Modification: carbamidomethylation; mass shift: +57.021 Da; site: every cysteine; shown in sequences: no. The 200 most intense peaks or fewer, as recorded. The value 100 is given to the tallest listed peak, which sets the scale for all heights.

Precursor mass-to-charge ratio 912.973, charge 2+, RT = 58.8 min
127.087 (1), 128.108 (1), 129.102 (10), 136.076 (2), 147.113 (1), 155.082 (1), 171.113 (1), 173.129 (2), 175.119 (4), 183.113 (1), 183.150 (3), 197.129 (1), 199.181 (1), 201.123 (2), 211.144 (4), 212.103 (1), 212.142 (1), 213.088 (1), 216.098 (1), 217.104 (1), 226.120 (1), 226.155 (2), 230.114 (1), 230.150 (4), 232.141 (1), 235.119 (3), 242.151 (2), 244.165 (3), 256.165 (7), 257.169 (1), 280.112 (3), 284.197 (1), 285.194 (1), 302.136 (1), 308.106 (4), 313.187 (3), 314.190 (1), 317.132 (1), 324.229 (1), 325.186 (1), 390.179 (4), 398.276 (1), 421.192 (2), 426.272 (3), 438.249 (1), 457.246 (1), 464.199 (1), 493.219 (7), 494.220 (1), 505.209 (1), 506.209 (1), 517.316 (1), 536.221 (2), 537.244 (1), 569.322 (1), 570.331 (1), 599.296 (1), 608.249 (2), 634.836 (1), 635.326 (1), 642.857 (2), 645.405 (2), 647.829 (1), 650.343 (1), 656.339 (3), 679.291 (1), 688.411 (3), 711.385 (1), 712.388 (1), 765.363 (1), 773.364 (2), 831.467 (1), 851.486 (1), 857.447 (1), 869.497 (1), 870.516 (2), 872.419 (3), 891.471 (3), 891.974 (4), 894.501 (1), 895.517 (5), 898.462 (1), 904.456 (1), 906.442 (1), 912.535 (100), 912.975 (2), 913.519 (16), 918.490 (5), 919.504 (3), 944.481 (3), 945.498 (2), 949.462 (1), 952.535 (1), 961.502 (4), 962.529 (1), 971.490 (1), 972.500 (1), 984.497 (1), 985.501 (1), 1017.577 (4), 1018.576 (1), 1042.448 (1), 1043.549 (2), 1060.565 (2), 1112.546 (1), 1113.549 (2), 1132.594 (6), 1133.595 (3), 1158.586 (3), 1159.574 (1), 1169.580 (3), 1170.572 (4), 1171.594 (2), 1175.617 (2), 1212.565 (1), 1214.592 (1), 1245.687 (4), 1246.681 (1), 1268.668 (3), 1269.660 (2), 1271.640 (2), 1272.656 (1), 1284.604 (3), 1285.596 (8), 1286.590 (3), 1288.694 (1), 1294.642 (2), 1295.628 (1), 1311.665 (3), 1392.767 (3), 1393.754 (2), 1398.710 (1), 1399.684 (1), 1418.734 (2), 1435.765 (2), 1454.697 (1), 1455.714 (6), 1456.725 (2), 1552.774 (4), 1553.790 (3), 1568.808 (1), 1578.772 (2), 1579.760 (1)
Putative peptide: TKCFLDVSADK(+43.01)TALGR (0.75); none of these (0.25)
Measured neutral mass: 1823.931 Da
Fragment annotation:
| m/z | ion |
|---|---|
| 175.12 | y1 |
| 232.14 | y2 |
| 517.32 | y5 |
| 688.41 | y6 |
| 961.50 | y9 |
| 1060.57 | y10 |
| 1175.62 | y11 |
| 1288.69 | y12 |
| 1435.77 | y13 |
| 230.15 | b2 |
| 390.18 | b3 |
| 537.24 | b4 |
| 650.34 | b5 |
| 765.36 | b6 |
| 857.45 | y8-NH3 |
| 944.48 | y9-NH3 |
| 1043.55 | y10-NH3 |
| 1158.59 | y11-NH3 |
| 1271.64 | y12-NH3 |
| 1418.73 | y13-NH3 |
| 1578.77 | y14-NH3 |
| 212.14 | b2-H2O |
| 904.46 | precursor-NH3 2+ |
| 912.98 | precursor 2+ |

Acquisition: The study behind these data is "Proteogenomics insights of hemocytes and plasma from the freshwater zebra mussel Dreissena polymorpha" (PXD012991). The biological material was derived from Dreissena polymorpha. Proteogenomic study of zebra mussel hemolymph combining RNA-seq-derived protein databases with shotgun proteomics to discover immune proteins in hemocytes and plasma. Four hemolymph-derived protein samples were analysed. Enzymatic digestion was performed using trypsin. Acquisition instrument: Q Exactive.